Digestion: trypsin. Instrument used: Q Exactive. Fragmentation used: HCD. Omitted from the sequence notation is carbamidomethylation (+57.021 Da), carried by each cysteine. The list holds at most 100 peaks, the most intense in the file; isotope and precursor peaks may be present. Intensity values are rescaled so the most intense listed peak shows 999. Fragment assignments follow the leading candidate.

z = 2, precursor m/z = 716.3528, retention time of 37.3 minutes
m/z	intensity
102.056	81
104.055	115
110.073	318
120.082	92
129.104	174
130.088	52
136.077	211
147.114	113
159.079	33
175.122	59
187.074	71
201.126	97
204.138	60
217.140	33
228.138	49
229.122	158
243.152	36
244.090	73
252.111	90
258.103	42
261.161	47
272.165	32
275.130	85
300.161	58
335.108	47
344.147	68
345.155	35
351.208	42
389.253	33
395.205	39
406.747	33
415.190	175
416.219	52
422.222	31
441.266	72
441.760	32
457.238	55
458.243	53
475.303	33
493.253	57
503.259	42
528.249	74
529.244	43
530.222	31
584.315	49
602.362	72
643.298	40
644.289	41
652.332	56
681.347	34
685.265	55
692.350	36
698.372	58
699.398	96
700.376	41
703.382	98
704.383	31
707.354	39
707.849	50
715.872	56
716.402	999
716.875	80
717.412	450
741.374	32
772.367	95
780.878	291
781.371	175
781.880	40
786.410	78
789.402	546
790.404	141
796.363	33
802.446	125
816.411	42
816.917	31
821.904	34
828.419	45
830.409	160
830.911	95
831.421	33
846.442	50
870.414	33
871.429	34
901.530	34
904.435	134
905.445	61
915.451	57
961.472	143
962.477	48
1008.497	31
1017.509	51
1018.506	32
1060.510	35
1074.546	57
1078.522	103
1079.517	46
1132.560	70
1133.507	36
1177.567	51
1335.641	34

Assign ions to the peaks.
129.104 y1-H2O, 130.088 y1-NH3, 147.114 y1, 159.079 a2, 187.074 b2, 261.161 y2, 272.165 a3, 300.161 b3, 395.205 y7 2+, 415.190 b4, 457.238 int DIDL, 643.298 b6, 692.350 y6, 707.354 p-H2O 2+, 707.849 p-NH3 2+, 772.367 y7-NH3, 789.402 y7, 790.404 y7 isotope, 904.435 y8, 905.445 y8 isotope, 1017.509 y9, 1018.506 y9 isotope, 1132.560 y10

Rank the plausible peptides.
ADIDLDPGCTLNK (high, 99%)